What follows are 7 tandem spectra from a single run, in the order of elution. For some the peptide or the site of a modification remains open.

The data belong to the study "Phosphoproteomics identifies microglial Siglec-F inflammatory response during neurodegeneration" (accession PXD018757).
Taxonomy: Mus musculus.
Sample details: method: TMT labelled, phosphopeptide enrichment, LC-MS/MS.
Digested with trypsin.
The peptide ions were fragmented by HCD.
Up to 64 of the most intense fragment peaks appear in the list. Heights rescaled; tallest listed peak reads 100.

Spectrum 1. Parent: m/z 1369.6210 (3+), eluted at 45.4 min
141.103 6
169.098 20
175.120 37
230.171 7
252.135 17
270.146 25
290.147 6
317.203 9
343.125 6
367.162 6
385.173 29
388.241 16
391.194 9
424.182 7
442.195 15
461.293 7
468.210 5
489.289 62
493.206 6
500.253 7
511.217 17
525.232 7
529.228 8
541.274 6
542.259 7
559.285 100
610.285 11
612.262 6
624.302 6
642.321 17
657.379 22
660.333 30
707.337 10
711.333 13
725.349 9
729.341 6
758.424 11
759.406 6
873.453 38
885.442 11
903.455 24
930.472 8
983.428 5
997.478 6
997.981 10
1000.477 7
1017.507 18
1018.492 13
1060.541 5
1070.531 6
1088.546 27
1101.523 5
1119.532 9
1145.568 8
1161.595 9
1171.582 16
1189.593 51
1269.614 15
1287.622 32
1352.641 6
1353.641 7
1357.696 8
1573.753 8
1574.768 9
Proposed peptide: (+229.16)-SATPATDGSATPATDGSVT(+79.97)PATDGSIT(+79.97)PATDGSVTPATDR (35%); (+229.16)-SATPATDGSATPATDGSVTPATDGS(+79.97)IT(+79.97)PATDGSVTPATDR (10%); (+229.16)-SATPATDGSATPATDGSVTPAT(+79.97)DGSIT(+79.97)PATDGSVTPATDR (10%); (+229.16)-SATPATDGSATPATDGS(+79.97)VTPATDGSIT(+79.97)PATDGSVTPATDR (10%); other (35%)
Ion assignments (first sequence):
141.103 6 internal PA-CO
169.098 20 internal PA
175.120 37 y(1)
230.171 7 intact tag
252.135 17 internal ATP-H2O
270.146 25 internal ATP
290.147 6 y(2)
317.203 9 b(1)
343.125 6 n/a
367.162 6 n/a
385.173 29 internal PATD
388.241 16 b(2)
391.194 9 y(3)
424.182 7 n/a
442.195 15 internal PATDG
461.293 7 a(3)
468.210 5 n/a
489.289 62 b(3)
493.206 6 n/a
500.253 7 n/a
511.217 17 n/a
525.232 7 n/a
529.228 8 internal PATDGS
541.274 6 y(5)-H2O
542.259 7 y(5)-NH3
559.285 100 y(5)
610.285 11 n/a
612.262 6 n/a
624.302 6 n/a
642.321 17 y(6)-H2O
657.379 22 b(5)
660.333 30 y(6)
707.337 10 n/a
711.333 13 n/a
725.349 9 n/a
729.341 6 n/a
758.424 11 b(6)
759.406 6 y(7)
873.453 38 b(7)
885.442 11 y(9)-H2O
903.455 24 y(9)
930.472 8 b(8)
983.428 5 n/a
997.478 6 n/a
997.981 10 n/a
1000.477 7 y(10)-H2O
1017.507 18 b(9)
1018.492 13 y(10)
1060.541 5 n/a
1070.531 6 b(10)-H2O
1088.546 27 b(10)
1101.523 5 y(11)-H2O
1119.532 9 y(11)
1145.568 8 n/a
1161.595 9 a(11)
1171.582 16 b(11)-H2O
1189.593 51 b(11)
1269.614 15 y(13)-H2O
1287.622 32 y(13)
1352.641 6 n/a
1353.641 7 n/a
1357.696 8 b(13)
1573.753 8 b(15)
1574.768 9 b(15) iso1

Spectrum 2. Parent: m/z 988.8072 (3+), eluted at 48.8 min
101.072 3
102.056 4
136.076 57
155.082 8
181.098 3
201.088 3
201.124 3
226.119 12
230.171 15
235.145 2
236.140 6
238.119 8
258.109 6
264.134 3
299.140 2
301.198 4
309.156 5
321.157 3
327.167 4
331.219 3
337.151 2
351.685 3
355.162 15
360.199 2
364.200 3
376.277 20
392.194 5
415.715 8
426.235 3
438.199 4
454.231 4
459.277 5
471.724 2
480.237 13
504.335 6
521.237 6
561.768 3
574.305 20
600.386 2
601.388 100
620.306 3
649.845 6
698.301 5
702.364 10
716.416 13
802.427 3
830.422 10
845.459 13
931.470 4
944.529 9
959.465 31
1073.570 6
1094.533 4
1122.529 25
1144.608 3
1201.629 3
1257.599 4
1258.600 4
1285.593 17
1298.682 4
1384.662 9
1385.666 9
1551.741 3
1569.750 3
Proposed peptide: (+229.16)-TQDQQEYYVTT(+79.97)PGAEVEDPQK(+229.16) (75%); (+229.16)-TQDQQEYYVT(+79.97)TPGAEVEDPQK(+229.16) (20%)
Protein's organism: Mus musculus
Ion assignments (first sequence):
101.072 3 imm. Q
102.056 4 imm. E
136.076 57 imm. Y
155.082 8 internal PG
181.098 3 n/a
201.088 3 internal AE
201.124 3 internal VT
226.119 12 internal PQ
230.171 15 intact tag
235.145 2 n/a
236.140 6 n/a
238.119 8 n/a
258.109 6 internal QE
264.134 3 n/a
299.140 2 n/a
301.198 4 y(3)++
309.156 5 n/a
321.157 3 n/a
327.167 4 n/a
331.219 3 b(1)
337.151 2 n/a
351.685 3 n/a
355.162 15 internal PGAE
360.199 2 n/a
364.200 3 n/a
376.277 20 y(1)
392.194 5 n/a
415.715 8 n/a
426.235 3 n/a
438.199 4 n/a
454.231 4 internal PGAEV
459.277 5 b(2)
471.724 2 n/a
480.237 13 n/a
504.335 6 y(2)
521.237 6 n/a
561.768 3 n/a
574.305 20 b(3)
600.386 2 n/a
601.388 100 y(3)
620.306 3 n/a
649.845 6 y(10)++
698.301 5 n/a
702.364 10 b(4)
716.416 13 y(4)
802.427 3 a(5)
830.422 10 b(5)
845.459 13 y(5)
931.470 4 a(6)
944.529 9 y(6)
959.465 31 b(6)
1073.570 6 y(7)
1094.533 4 a(7)
1122.529 25 b(7)
1144.608 3 y(8)
1201.629 3 y(9)
1257.599 4 a(8)
1258.600 4 a(8) iso1
1285.593 17 b(8)
1298.682 4 y(10)
1384.662 9 b(9)
1385.666 9 b(9) iso1
1551.741 3 n/a
1569.750 3 n/a

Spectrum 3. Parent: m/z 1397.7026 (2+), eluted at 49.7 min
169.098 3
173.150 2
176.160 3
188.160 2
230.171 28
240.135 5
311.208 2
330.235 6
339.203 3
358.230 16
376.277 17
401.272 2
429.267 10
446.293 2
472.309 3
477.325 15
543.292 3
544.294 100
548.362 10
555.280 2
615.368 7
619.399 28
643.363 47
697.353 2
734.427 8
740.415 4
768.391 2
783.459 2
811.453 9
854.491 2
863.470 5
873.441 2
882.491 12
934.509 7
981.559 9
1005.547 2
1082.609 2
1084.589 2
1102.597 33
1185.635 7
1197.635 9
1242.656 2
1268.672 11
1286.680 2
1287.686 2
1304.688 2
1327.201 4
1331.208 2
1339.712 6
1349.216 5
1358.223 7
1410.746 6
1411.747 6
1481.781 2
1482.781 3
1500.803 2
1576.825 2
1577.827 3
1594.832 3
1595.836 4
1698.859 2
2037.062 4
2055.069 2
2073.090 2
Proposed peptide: (+229.16)-QADVPAAVTDAAATT(+79.97)PAAEDAATK(+229.16) (95%)
Modified residues: a TMT 6/10/11-plex tag on the N-terminus, phosphorylation on T15 and a TMT 6/10/11-plex tag on K24 | Molecular formula: C110[13C]8H195N28[15N]2O45P | Precursor mass error: +2.4 ppm | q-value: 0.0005 | Protein's organism: Mus musculus | Residues whose order the peaks leave open: T14-T15
Ion assignments:
169.098 3 internal PA
173.150 2 n/a
176.160 3 n/a
188.160 2 n/a
230.171 28 intact tag
240.135 5 internal PAA
311.208 2 n/a
330.235 6 a(1)
339.203 3 internal VPAA
358.230 16 b(1)
376.277 17 y(1)
401.272 2 a(2)
429.267 10 b(2)
446.293 2 n/a
472.309 3 n/a
477.325 15 y(2)
543.292 3 n/a
544.294 100 b(3)
548.362 10 y(3)
555.280 2 internal PAAVTD
615.368 7 a(4)
619.399 28 y(4)
643.363 47 b(4)
697.353 2 n/a
734.427 8 y(5)
740.415 4 b(5)
768.391 2 n/a
783.459 2 a(6)
811.453 9 b(6)
854.491 2 a(7)
863.470 5 y(6)
873.441 2 n/a
882.491 12 b(7)
934.509 7 y(7)
981.559 9 b(8)
1005.547 2 y(8)
1082.609 2 b(9)
1084.589 2 y(9)-H2O
1102.597 33 y(9)
1185.635 7 y(10)-H3PO4
1197.635 9 b(10)
1242.656 2 n/a
1268.672 11 b(11)
1286.680 2 y(11)-H3PO4
1287.686 2 y(11)-H3PO4 iso1
1304.688 2 n/a
1327.201 4 n/a
1331.208 2 n/a
1339.712 6 b(12)
1349.216 5 n/a
1358.223 7 n/a
1410.746 6 b(13)
1411.747 6 b(13) iso1
1481.781 2 n/a
1482.781 3 n/a
1500.803 2 n/a
1576.825 2 n/a
1577.827 3 n/a
1594.832 3 b(15)-H3PO4
1595.836 4 b(15)-H3PO4 iso1
1698.859 2 n/a
2037.062 4 n/a
2055.069 2 n/a
2073.090 2 n/a

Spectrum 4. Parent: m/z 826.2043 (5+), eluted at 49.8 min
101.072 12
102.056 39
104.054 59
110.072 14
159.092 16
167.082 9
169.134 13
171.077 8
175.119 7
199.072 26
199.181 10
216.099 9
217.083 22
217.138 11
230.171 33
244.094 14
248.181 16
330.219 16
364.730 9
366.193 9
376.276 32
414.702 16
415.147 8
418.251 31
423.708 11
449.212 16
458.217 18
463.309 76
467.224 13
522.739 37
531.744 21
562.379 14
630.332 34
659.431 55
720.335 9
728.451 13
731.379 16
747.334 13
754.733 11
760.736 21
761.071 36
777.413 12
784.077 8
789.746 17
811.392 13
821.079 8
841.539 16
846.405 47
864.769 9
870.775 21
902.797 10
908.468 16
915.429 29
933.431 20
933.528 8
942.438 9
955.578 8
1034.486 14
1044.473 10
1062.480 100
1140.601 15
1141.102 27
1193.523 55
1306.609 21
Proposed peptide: (+229.16)-TSPDTDSEMLIDQSPSDDK(+229.16)GHTEENLS(+79.97)PVSK(+229.16) (99%)
Modified residues: a TMT 6/10/11-plex tag on the N-terminus, a TMT 6/10/11-plex tag on K19, phosphorylation on S27 and a TMT 6/10/11-plex tag on K31 | Molecular formula: C161[13C]12H280N40[15N]3O68PS | Precursor mass error: +7.4 ppm | Protein's organism: Mus musculus | Residues whose order the peaks leave open: T1-S2, P3-D4, I11-S27
Ion assignments:
101.072 12 imm. Q
102.056 39 imm. E
104.054 59 imm. M
110.072 14 imm. H
159.092 16 n/a
167.082 9 n/a
169.134 13 n/a
171.077 8 n/a
175.119 7 n/a
199.072 26 internal DT-H2O
199.181 10 n/a
216.099 9 internal QS
217.083 22 internal DT
217.138 11 n/a
230.171 33 intact tag
244.094 14 internal DQ
248.181 16 n/a
330.219 16 y(4)++
364.730 9 y(5)-H3PO4++
366.193 9 n/a
376.276 32 y(1)
414.702 16 n/a
415.147 8 internal PSDD
418.251 31 b(2)
423.708 11 n/a
449.212 16 n/a
458.217 18 n/a
463.309 76 y(2)
467.224 13 n/a
522.739 37 n/a
531.744 21 n/a
562.379 14 y(3)
630.332 34 b(4)
659.431 55 y(4)
720.335 9 n/a
728.451 13 y(5)-H3PO4
731.379 16 b(5)
747.334 13 n/a
754.733 11 n/a
760.736 21 n/a
761.071 36 n/a
777.413 12 n/a
784.077 8 n/a
789.746 17 n/a
811.392 13 n/a
821.079 8 n/a
841.539 16 y(6)-H3PO4
846.405 47 b(6)
864.769 9 n/a
870.775 21 n/a
902.797 10 n/a
908.468 16 n/a
915.429 29 b(7)-H2O
933.431 20 b(7)
933.528 8 y(13)-H3PO4++
942.438 9 n/a
955.578 8 y(7)-H3PO4
1034.486 14 a(8)
1044.473 10 b(8)-H2O
1062.480 100 b(8)
1140.601 15 y(17)-H3PO4++
1141.102 27 y(17)-H3PO4++ iso1
1193.523 55 b(9)
1306.609 21 b(10)

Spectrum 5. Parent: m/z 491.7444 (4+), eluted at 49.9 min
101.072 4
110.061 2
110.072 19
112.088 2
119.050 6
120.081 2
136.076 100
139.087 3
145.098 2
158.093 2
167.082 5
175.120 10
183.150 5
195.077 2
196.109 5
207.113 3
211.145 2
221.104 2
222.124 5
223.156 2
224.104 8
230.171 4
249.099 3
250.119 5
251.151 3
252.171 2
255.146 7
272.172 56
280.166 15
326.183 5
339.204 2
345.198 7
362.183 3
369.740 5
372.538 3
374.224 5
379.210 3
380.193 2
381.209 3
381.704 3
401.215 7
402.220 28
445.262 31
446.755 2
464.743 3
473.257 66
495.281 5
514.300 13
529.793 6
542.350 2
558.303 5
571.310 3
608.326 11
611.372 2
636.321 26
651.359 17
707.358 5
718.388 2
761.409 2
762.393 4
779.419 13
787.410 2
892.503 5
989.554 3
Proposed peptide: (+229.16)-DGAYATS(+79.97)PLQHLEPR (98%)
Modified residues: a TMT 6/10/11-plex tag on the N-terminus and phosphorylation on S7 | Molecular formula: C80[13C]4H132N22[15N]O29P | Precursor mass error: +4.1 ppm | Protein's organism: Mus musculus | Residues whose order the peaks leave open: T6-S7
Ion assignments:
101.072 4 imm. Q
110.061 2 n/a
110.072 19 imm. H
112.088 2 imm. R-NH3
119.050 6 n/a
120.081 2 n/a
136.076 100 imm. Y
139.087 3 n/a
145.098 2 n/a
158.093 2 y(1)-NH3
167.082 5 n/a
175.120 10 y(1)
183.150 5 internal PL-CO
195.077 2 n/a
196.109 5 n/a
207.113 3 n/a
211.145 2 internal PL
221.104 2 n/a
222.124 5 n/a
223.156 2 internal HL-CO
224.104 8 n/a
230.171 4 intact tag
249.099 3 n/a
250.119 5 n/a
251.151 3 internal HL
252.171 2 n/a
255.146 7 y(2)-NH3
272.172 56 y(2)
280.166 15 n/a
326.183 5 y(5)++
339.204 2 internal PLQ
345.198 7 b(1)
362.183 3 internal HLE-H2O
369.740 5 n/a
372.538 3 n/a
374.224 5 a(2)
379.210 3 internal LQH
380.193 2 internal HLE
381.209 3 y(6)-H2O++
381.704 3 y(6)-NH3++
401.215 7 y(3)
402.220 28 b(2)
445.262 31 a(3)
446.755 2 y(7)++
464.743 3 n/a
473.257 66 b(3)
495.281 5 y(8)++
514.300 13 y(4)
529.793 6 y(9)-H3PO4++
542.350 2 n/a
558.303 5 n/a
571.310 3 n/a
608.326 11 a(4)
611.372 2 n/a
636.321 26 b(4)
651.359 17 y(5)
707.358 5 b(5)
718.388 2 internal PLQHLE
761.409 2 y(6)-H2O
762.393 4 y(6)-NH3
779.419 13 y(6)
787.410 2 n/a
892.503 5 y(7)
989.554 3 y(8)

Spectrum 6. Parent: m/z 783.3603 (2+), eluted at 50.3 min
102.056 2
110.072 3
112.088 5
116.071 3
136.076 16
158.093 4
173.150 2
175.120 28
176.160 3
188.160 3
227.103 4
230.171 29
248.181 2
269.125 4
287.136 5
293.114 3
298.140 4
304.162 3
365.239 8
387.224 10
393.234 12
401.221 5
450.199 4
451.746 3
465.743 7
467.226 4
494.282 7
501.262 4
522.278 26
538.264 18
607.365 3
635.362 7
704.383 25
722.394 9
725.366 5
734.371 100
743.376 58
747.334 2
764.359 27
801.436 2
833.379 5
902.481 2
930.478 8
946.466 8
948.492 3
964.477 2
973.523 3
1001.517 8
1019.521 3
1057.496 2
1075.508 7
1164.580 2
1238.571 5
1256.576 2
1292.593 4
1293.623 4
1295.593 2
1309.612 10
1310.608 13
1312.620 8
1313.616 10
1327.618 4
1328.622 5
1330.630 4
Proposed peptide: (+229.16)-YEIS(+79.97)PEAYER (99%)
Modified residues: a TMT 6/10/11-plex tag on the N-terminus and phosphorylation on S4 | Molecular formula: C64[13C]4H102N14[15N]O25P | Precursor mass error: +3.0 ppm | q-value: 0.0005 | Protein's organism: Mus musculus | Residues whose order the peaks leave open: P5-E6
Ion assignments:
102.056 2 imm. E
110.072 3 n/a
112.088 5 imm. R-NH3
116.071 3 n/a
136.076 16 imm. Y
158.093 4 y(1)-NH3
173.150 2 n/a
175.120 28 y(1)
176.160 3 n/a
188.160 3 n/a
227.103 4 internal PE
230.171 29 intact tag
248.181 2 n/a
269.125 4 n/a
287.136 5 y(2)-NH3
293.114 3 internal YE
298.140 4 internal PEA
304.162 3 y(2)
365.239 8 a(1)
387.224 10 n/a
393.234 12 b(1)
401.221 5 n/a
450.199 4 y(3)-NH3
451.746 3 n/a
465.743 7 n/a
467.226 4 y(3)
494.282 7 a(2)
501.262 4 n/a
522.278 26 b(2)
538.264 18 y(4)
607.365 3 a(3)
635.362 7 b(3)
704.383 25 b(4)-H3PO4
722.394 9 n/a
725.366 5 n/a
734.371 100 precursor-H3PO4++
743.376 58 n/a
747.334 2 y(6)-NH3
764.359 27 y(6)
801.436 2 b(5)-H3PO4
833.379 5 y(7)-H3PO4
902.481 2 n/a
930.478 8 b(6)-H3PO4
946.466 8 y(8)-H3PO4
948.492 3 n/a
964.477 2 n/a
973.523 3 n/a
1001.517 8 b(7)-H3PO4
1019.521 3 n/a
1057.496 2 n/a
1075.508 7 y(9)-H3PO4
1164.580 2 b(8)-H3PO4
1238.571 5 n/a
1256.576 2 n/a
1292.593 4 n/a
1293.623 4 b(9)-H3PO4
1295.593 2 n/a
1309.612 10 n/a
1310.608 13 n/a
1312.620 8 n/a
1313.616 10 n/a
1327.618 4 n/a
1328.622 5 n/a
1330.630 4 n/a

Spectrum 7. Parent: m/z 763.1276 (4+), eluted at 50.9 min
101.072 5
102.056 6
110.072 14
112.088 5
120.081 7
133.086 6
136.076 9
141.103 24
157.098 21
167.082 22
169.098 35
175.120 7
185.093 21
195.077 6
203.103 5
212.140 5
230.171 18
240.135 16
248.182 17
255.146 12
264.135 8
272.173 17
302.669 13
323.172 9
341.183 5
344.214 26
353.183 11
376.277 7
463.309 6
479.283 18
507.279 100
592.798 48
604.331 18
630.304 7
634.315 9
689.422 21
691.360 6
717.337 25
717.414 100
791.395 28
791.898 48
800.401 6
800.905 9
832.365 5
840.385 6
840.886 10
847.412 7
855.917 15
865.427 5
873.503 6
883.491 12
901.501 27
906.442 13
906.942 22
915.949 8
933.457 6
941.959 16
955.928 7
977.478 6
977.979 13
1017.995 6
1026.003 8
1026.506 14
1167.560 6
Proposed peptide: (+229.16)-NYPLPSPAATEGGSLT(+79.97)PVRDSPC(+57.02)TPR (95%)
Modified residues: a TMT 6/10/11-plex tag on the N-terminus, phosphorylation on T16 and carbamidomethylation on C23 | Molecular formula: C125[13C]4H207N35[15N]O45PS | Precursor mass error: +7.7 ppm | Protein's organism: Mus musculus | Residues whose order the peaks leave open: P5-S6, P7-E11, G12-T16, P17-R19, P22-T24
Ion assignments:
101.072 5 n/a
102.056 6 imm. E
110.072 14 n/a
112.088 5 imm. R-NH3
120.081 7 n/a
133.086 6 n/a
136.076 9 imm. Y
141.103 24 internal PA-CO
157.098 21 internal PS-CO
167.082 22 internal PS-H2O
169.098 35 internal PA
175.120 7 y(1)
185.093 21 internal PS
195.077 6 n/a
203.103 5 n/a
212.140 5 n/a
230.171 18 intact tag
240.135 16 internal PAA
248.182 17 n/a
255.146 12 y(2)-NH3
264.135 8 n/a
272.173 17 y(2)
302.669 13 n/a
323.172 9 n/a
341.183 5 internal PAAT
344.214 26 b(1)
353.183 11 internal PSPA
376.277 7 n/a
463.309 6 n/a
479.283 18 a(2)
507.279 100 b(2)
592.798 48 y(10)++
604.331 18 b(3)
630.304 7 y(5)
634.315 9 y(11)-H3PO4++
689.422 21 a(4)
691.360 6 n/a
717.337 25 y(6)
717.414 100 b(4)
791.395 28 y(15)-H3PO4++
791.898 48 y(15)-H3PO4++ iso1
800.401 6 n/a
800.905 9 n/a
832.365 5 y(7)
840.385 6 y(15)++
840.886 10 y(15)++ iso1
847.412 7 n/a
855.917 15 y(16)-H3PO4++
865.427 5 n/a
873.503 6 a(6)
883.491 12 b(6)-H2O
901.501 27 b(6)
906.442 13 y(17)-H3PO4++
906.942 22 y(17)-H3PO4++ iso1
915.949 8 n/a
933.457 6 n/a
941.959 16 y(18)-H3PO4++
955.928 7 n/a
977.478 6 y(19)-H3PO4++
977.979 13 y(19)-H3PO4++ iso1
1017.995 6 n/a
1026.003 8 y(20)-H3PO4++
1026.506 14 y(20)-H3PO4++ iso1
1167.560 6 y(10)-NH3